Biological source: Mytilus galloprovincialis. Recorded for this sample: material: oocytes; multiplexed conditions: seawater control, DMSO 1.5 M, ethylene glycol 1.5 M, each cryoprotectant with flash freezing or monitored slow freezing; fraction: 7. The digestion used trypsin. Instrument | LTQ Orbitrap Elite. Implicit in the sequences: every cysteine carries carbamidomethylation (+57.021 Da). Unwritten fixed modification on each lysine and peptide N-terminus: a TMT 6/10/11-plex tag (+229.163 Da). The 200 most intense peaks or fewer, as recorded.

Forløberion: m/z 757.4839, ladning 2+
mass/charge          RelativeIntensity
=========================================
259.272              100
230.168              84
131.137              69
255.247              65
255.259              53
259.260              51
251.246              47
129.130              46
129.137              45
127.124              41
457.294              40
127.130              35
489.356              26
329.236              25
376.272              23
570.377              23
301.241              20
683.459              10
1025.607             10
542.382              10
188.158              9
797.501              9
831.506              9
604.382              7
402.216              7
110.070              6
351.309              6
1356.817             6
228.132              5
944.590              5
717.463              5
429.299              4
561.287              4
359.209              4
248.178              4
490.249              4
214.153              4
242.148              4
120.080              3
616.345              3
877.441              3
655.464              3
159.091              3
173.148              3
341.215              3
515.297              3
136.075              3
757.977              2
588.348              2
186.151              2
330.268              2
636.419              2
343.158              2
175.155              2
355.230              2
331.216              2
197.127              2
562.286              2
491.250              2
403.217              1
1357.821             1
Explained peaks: reporter ion (127.124), reporter ion (127.130), reporter ion (129.130), reporter ion (129.137), reporter ion (131.137), tag ion (230.168), a1 (301.241), b1 (329.236), internal-LIN (341.215), internal-NLD (343.158), internal-QLI (355.230), y1 (376.272), a2 (429.299), b2 (457.294), y2 (489.356), a3 (542.382), b3 (570.377), y3 (604.382), a4 (655.464), b4 (683.459), y4 (717.463), b5 (797.501), y5 (831.506), y6 (944.590), b7 (1025.607)
Peptide matches: {"VQLINLDLK": "confident, 99%"}
Mods: only the fixed ones; Chemical formula: C64[13C]8H126N14[15N]2O18; Precursor mass error: -7.4 ppm; Share of listed intensity explained: 57%; Bond coverage: 8 of 8; From protein: Dipeptidyl-peptidase II (MGAL_10B077996, A0A8B6HK76); Protein positions: 398-406; Protein's organism: Mytilus galloprovincialis; Observed mass: 1512.953 Da; Order taken from the database: none